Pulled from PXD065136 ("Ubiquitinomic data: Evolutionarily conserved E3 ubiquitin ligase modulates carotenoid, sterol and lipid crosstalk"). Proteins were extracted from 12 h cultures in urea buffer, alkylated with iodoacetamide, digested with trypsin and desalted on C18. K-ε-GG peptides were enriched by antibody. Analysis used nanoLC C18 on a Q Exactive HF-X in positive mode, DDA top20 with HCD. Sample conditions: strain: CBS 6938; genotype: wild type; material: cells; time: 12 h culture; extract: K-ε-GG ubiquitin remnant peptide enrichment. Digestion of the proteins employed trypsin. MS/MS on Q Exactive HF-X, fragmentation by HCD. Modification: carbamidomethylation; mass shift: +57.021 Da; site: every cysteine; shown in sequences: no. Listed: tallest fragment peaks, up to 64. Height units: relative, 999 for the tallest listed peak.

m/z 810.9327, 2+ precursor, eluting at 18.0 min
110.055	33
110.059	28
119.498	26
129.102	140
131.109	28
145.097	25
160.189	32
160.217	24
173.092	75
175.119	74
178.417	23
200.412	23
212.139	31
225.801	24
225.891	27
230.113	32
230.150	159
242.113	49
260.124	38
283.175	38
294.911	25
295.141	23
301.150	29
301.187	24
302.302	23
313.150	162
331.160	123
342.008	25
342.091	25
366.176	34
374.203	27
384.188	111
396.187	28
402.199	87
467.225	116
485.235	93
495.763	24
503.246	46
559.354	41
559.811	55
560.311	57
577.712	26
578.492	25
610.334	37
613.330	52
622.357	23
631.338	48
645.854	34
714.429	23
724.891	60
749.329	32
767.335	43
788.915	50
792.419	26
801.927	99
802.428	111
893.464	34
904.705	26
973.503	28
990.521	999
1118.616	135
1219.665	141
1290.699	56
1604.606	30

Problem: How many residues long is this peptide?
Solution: The peptide is 17 residues long.

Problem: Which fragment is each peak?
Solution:
175.12,y1 +R
792.42,y8
893.46,y9 +T
990.52,y10 +P
495.76,y10^2+
1118.62,y11 +K
559.81,y11^2+
1219.67,y12 +T
610.33,y12^2+
1290.70,y13 +A
645.85,y13^2+
724.89,y15^2+ +SA
173.09,b2 +TA
260.12,b3 +S
331.16,b4 +A
402.20,b5 +A
503.25,b6 +T
631.34,b7 +K
973.50,y10-17
242.11,b3-18
313.15,b4-18
384.19,b5-18
485.24,b6-18
613.33,b7-18
145.10,a2
374.20,a5
801.93,prec-18^2+
212.14,int. TK-18
230.11,int. ASA
230.15,int. TK
283.18,int. ATK-18
301.15,int. ASAA
301.19,int. ATK
560.31,y11^2+ M+1
802.43,prec-18^2+ M+1

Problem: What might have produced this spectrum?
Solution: TASAATKPTTSATSAVR (99%)

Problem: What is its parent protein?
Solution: M protein repeat protein (A0A0F7SW18), residues 251 to 267.

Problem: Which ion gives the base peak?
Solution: m/z 990.521 represents y10, namely the last 10 residues (PTTSATSAVR), charge 1+.